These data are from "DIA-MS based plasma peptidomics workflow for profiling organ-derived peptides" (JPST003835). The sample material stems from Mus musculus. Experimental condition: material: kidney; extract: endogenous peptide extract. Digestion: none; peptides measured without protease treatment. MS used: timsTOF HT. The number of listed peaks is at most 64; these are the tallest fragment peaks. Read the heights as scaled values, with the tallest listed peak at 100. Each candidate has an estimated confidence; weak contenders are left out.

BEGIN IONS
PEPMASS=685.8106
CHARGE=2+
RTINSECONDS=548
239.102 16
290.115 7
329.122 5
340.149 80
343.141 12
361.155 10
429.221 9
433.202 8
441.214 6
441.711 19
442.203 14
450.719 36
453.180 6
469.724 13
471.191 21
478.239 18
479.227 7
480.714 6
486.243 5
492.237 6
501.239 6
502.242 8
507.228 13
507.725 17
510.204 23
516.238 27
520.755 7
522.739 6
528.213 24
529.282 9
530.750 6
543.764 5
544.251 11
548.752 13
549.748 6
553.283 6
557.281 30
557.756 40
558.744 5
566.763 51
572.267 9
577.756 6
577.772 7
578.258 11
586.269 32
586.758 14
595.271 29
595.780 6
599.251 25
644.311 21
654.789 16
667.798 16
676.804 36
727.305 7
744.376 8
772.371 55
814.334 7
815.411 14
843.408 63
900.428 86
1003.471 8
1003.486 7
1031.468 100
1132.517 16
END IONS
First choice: GTNRGASQAGMTGY (prob. 0.99)
Modifications: none | Monoisotopic mass: 1369.6045 Da | Mass error: +1.6 ppm | Matched intensity: 81% | Cleavages seen: 11 of 13 | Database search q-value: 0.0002 | Species: Mus musculus | Measured neutral mass: 1369.607 Da
Peaks accounted for: y2 239.102 | y3 340.149 | y4 471.191 | y5 528.213 | y6 599.251 | y7 727.305 | y8 814.334 | y11++ 549.748 | b4 429.221 | b5 486.243 | b6 557.281 | b7 644.311 | b8 772.371 | b9 843.408 | b10 900.428 | b10++ 450.719 | b11 1031.468 | b11++ 516.238 | b12 1132.517 | b12++ 566.763 | b13++ 595.271 | y4-H2O 453.180 | y5-H2O 510.204 | b10-H2O++ 441.711 | b10-NH3++ 442.203 | b11-H2O++ 507.228 | b11-NH3++ 507.725 | b12-H2O++ 557.756 | b13-H2O++ 586.269 | b13-NH3++ 586.758 | a6 529.282 | a8 744.376 | a9 815.411 | a11 1003.471 | p-H2O++ 676.804 | internal GMT 290.115 | internal AGMT 361.155